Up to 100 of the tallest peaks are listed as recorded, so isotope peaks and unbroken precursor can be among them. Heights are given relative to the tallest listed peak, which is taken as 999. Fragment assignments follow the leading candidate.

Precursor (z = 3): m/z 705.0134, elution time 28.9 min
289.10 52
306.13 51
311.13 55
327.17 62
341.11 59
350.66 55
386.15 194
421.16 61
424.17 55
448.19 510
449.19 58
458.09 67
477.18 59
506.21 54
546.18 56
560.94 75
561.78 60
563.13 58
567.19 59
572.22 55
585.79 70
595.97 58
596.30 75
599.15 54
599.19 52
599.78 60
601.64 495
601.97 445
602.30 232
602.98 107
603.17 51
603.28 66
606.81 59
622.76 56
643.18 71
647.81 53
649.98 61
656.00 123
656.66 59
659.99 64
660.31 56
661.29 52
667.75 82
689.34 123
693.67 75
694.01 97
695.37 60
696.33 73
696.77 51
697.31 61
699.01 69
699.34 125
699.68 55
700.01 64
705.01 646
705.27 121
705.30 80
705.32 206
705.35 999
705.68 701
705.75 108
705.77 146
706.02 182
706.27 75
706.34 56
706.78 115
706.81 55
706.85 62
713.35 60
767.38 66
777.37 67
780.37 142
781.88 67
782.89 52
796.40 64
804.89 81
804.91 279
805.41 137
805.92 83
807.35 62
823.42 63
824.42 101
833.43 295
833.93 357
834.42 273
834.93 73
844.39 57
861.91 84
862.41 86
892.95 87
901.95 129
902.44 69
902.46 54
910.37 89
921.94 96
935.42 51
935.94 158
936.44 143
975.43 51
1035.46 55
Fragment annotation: y6 689.34; y10^2 585.79; y15^2 804.91; y16^2 833.43; y17^2 901.95; y17^3 601.64; b2 311.13; b3 448.19; b11^2 606.81; b17^2 935.42; y15-NH3^2 796.40; y16-H2O^2 824.42; y17-H2O^2 892.95; b16-H2O^2 861.91; b18-NH3^2 975.43; parent-H2O^3 699.01; parent-NH3^3 699.34; parent^3 705.01; b3+i 449.19; y17^3+i 601.97; y17^3+2i 602.30; parent-NH3^3+i 699.68; y15^2+i 805.41; y15^2+2i 805.92; y16^2+i 833.93; y16^2+2i 834.42; b16-H2O^2+i 862.41
Potential peptides:
1) FYHGPGNLGIRPDQTSEPK | likely, 70%
2) something else | long shot, 30%
Precursor neutral mass: 2112.018 Da

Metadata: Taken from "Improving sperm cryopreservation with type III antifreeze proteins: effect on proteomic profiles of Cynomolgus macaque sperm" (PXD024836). Recorded for this sample: organism: Macaca fascicularis; material: sperm. Enzyme used for proteolysis: trypsin. The instrument was timsTOF Pro.